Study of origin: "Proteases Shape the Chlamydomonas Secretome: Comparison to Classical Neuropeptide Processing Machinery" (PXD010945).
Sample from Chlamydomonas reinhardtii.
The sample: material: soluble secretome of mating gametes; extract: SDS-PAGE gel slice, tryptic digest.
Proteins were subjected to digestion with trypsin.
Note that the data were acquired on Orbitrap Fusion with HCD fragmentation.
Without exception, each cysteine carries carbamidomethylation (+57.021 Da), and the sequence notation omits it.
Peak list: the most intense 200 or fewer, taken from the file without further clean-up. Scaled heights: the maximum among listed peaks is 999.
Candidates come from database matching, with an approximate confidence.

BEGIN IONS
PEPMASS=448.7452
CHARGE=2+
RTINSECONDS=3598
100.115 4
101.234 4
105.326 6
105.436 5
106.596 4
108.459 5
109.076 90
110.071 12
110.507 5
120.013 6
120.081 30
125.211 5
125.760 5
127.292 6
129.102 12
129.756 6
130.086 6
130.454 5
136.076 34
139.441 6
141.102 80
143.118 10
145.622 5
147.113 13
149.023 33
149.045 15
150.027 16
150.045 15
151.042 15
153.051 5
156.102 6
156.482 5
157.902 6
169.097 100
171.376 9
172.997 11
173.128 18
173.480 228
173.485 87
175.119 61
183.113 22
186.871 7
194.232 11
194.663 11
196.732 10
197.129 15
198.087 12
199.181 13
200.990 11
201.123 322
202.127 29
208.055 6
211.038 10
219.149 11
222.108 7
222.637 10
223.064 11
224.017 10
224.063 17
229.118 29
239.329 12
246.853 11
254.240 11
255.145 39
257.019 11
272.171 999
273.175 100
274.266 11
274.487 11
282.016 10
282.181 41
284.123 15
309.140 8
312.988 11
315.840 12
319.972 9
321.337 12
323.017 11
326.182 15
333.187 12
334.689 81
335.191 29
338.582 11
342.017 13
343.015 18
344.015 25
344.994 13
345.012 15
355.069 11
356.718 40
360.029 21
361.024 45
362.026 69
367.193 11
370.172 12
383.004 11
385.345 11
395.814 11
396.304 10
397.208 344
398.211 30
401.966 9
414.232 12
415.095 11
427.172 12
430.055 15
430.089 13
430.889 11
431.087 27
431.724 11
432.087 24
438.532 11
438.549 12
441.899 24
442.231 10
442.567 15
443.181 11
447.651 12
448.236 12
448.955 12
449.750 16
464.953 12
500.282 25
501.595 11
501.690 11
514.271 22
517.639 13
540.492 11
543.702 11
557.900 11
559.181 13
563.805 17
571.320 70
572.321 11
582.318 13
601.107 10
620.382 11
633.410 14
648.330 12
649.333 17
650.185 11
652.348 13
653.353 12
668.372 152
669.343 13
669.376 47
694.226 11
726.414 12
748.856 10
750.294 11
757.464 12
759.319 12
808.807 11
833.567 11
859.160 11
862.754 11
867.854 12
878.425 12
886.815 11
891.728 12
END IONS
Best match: DLPAIDPR
Certainty: 98%
Modifications: none | Molecular formula: C39H65N11O13 | Intensity explained: 55% | Backbone bonds with an ion: 5 of 7 | Observed mass: 895.476 Da
Peaks accounted for: 175.12 [y1] | 272.17 [y2] | 500.28 [y4] | 571.32 [y5] | 668.37 [y6] | 334.69 [y6(2+)] | 229.12 [b2] | 397.21 [b4] | 255.15 [y2-NH3] | 370.17 [y3-NH3] | 201.12 [a2] | 141.10 [int. PA-CO] | 169.10 [int. PA] | 282.18 [int. LPA] | 202.13 [a2 iso1] | 273.18 [y2 iso1] | 335.19 [y6(2+) iso1] | 398.21 [b4 iso1] | 572.32 [y5 iso1] | 669.38 [y6 iso1]